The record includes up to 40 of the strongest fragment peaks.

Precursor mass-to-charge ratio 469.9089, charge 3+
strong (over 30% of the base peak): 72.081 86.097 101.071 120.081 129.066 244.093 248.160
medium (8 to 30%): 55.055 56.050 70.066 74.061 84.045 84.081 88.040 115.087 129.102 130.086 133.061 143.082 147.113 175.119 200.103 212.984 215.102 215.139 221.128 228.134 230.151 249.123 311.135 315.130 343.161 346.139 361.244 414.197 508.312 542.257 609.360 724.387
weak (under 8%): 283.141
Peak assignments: 72.081 -> imm V, 74.061 -> y1^2, 84.045 -> imm Q-NH3, 84.081 -> imm K-NH3, 86.097 -> imm L/I, 88.040 -> imm D, 101.071 -> a2, 115.087 -> internal AA-CO, 120.081 -> imm F, 129.066 -> b2, 129.102 -> y1-H2O, 130.086 -> y1-NH3, 143.082 -> internal AA, 147.113 -> y1, 200.103 -> internal QA, 215.102 -> internal VD, 215.139 -> internal IT, 221.128 -> internal TF-CO, 228.134 -> b3, 230.151 -> y2-H2O, 244.093 -> internal DQ, 248.160 -> y2, 249.123 -> internal TF, 315.130 -> internal DQA, 343.161 -> b4, 361.244 -> y3, 414.197 -> internal AVDQ, 508.312 -> y4, 542.257 -> b6, 609.360 -> y5, 724.387 -> y6
Top hit: GAVDQAAADTFITK
Match confidence: confident
PTMs: none | Formula: C61H98N16O22 | Calculated mass: 1406.7042 Da | Backbone bonds with an ion: 10 of 13 | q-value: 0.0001 | Organism: Fructobacillus tropaeoli | Observed mass: 1406.705 Da | Residues the ladder does not order: G1-A2, Q5-A6

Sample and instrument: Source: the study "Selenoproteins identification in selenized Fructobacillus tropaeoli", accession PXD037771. The sample was obtained from Fructobacillus tropaeoli. The proteins had been digested by trypsin. Instrument and fragmentation method: Q Exactive HF, HCD.